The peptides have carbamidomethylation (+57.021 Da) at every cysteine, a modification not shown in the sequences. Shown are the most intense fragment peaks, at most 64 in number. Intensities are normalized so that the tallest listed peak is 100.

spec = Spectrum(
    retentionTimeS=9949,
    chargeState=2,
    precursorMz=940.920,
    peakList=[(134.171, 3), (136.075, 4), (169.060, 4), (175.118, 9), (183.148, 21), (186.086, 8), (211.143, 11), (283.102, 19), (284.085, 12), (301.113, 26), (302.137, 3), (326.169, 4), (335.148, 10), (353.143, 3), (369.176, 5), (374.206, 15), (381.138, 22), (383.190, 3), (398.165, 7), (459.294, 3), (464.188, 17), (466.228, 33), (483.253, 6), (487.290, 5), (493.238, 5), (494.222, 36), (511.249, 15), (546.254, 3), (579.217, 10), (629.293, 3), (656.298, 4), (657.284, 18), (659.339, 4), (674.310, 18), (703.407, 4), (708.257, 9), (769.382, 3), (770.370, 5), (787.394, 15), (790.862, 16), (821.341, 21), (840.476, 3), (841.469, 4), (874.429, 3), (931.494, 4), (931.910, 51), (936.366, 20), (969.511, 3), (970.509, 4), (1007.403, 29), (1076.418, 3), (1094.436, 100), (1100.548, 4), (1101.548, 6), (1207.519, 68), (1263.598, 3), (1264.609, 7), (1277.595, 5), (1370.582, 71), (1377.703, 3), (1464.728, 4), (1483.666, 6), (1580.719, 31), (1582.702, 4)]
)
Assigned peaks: 175.118 is y(1) | 335.148 is y(2) | 464.188 is y(3) | 579.217 is y(4) | 708.257 is y(5) | 821.341 is y(6) | 936.366 is y(7) | 1007.403 is y(8) | 1094.436 is y(9) | 1207.519 is y(10) | 1370.582 is y(11) | 1483.666 is y(12) | 1580.719 is y(13) | 790.862 is y(13)++ | 186.086 is b(2) | 301.113 is b(3) | 398.165 is b(4) | 511.249 is b(5) | 674.310 is b(6) | 787.394 is b(7) | 874.429 is b(8) | 1076.418 is y(9)-H2O | 169.060 is b(2)-NH3 | 283.102 is b(3)-H2O | 284.085 is b(3)-NH3 | 381.138 is b(4)-NH3 | 493.238 is b(5)-H2O | 494.222 is b(5)-NH3 | 656.298 is b(6)-H2O | 657.284 is b(6)-NH3 | 769.382 is b(7)-H2O | 770.370 is b(7)-NH3 | 483.253 is a(5) | 931.910 is precursor-H2O++ | 183.148 is PI-CO internal | 211.143 is PI internal | 326.169 is DPI internal | 374.206 is PIY internal | 383.190 is GDPI internal | 487.290 is PIYL internal | 136.075 is imm(Y)
ID: QGDPIYLSADLEDECR [low, 50%] / QGDPLYLSADLEDECR [low, 50%]
Observed mass: 1879.825 Da

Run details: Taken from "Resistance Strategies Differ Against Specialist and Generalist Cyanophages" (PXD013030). Conditions of this sample: organism: Synechococcus; treatment: cyanophage infection. enzyme=trypsin. The instrument in this experiment was Q Exactive; ions were fragmented by HCD.